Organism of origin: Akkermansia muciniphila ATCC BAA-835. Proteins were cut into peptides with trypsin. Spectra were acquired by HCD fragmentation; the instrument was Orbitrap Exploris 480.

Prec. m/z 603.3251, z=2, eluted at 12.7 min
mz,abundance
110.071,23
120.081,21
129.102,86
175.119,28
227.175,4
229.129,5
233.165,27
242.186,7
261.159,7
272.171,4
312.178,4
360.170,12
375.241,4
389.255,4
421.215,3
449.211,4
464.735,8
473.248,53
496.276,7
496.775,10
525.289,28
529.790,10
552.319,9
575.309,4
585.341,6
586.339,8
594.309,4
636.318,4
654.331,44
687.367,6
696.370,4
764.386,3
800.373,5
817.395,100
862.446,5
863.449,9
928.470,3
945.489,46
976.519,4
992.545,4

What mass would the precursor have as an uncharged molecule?
M = (m/z − 1.00728) × 2 = 1204.636 Da.

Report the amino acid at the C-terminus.
R, arginine.

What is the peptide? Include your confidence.
FLKYEGGVHR
Confidence: high

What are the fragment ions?
110.07	Imm-H
120.08	Imm-F
175.12	y1
233.17	a2
242.19	internal-LK
261.16	b2
312.18	y2
389.26	b3
464.74	y8-NH3++
473.25	y8++
525.29	y5
529.79	y9++
552.32	b4
636.32	y6-H2O
654.33	y6
800.37	y7-NH3
817.40	y7
928.47	y8-NH3
945.49	y8

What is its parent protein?
Peptide chain release factor 1 (prfA, B2UL99), residues 174 to 183.

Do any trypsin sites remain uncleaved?
1 altogether: after K3.

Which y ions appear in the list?
y1, y2, y5, y6, y7, y8 and y9.

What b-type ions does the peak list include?
b2, b3 and b4.